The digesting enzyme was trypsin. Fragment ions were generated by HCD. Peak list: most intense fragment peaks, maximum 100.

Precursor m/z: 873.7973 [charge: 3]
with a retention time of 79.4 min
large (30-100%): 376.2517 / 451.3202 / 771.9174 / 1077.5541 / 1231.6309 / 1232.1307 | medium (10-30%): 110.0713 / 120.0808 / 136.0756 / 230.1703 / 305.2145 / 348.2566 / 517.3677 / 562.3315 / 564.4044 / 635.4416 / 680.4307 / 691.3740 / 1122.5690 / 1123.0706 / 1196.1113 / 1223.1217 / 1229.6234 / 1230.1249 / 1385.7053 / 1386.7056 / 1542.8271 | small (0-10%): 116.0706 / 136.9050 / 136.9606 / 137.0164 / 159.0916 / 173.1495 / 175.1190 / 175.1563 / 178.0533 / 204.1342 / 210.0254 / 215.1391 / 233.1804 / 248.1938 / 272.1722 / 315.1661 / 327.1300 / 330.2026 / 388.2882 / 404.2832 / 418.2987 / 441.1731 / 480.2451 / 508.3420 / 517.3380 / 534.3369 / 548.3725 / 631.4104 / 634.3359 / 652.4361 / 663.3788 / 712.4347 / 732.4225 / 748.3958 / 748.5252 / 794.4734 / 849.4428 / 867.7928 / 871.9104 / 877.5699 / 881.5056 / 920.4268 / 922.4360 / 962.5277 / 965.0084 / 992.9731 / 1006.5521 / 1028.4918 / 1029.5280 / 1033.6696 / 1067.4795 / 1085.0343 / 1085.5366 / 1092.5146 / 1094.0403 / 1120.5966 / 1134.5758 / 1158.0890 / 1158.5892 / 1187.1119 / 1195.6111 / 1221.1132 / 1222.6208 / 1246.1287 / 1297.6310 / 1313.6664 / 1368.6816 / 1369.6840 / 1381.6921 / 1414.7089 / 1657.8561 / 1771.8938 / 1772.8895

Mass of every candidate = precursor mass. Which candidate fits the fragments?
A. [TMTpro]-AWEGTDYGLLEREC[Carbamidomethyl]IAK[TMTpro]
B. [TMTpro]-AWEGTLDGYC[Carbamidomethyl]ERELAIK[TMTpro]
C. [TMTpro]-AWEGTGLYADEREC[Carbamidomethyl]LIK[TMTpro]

B - [TMTpro]-AWEGTLDGYC[Carbamidomethyl]ERELAIK[TMTpro].

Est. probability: 99%
Identified fragments: 136.0756 = imm. Y; 159.0916 = imm. W; 305.2145 = whole tag; 348.2566 = a1; 376.2517 = b1; 451.3202 = y1; 517.3380 = y6²⁺; 534.3369 = a2; 562.3315 = b2; 564.4044 = y2; 635.4416 = y3; 663.3788 = a3; 691.3740 = b3; 748.3958 = b4; 748.5252 = y4; 771.9174 = y10²⁺; 849.4428 = b5; 867.7928 = prec-H2O³⁺; 871.9104 = b12²⁺; 877.5699 = y5; 962.5277 = b6; 965.0084 = y14²⁺; 992.9731 = b14²⁺; 1028.4918 = b15²⁺; 1029.5280 = y15²⁺; 1033.6696 = y6; 1077.5541 = b7; 1085.0343 = b16²⁺; 1085.5366 = b16²⁺ M+1; 1122.5690 = y16²⁺; 1123.0706 = y16²⁺ M+1; 1134.5758 = b8; 1297.6310 = b9; 1542.8271 = y10; 1657.8561 = y11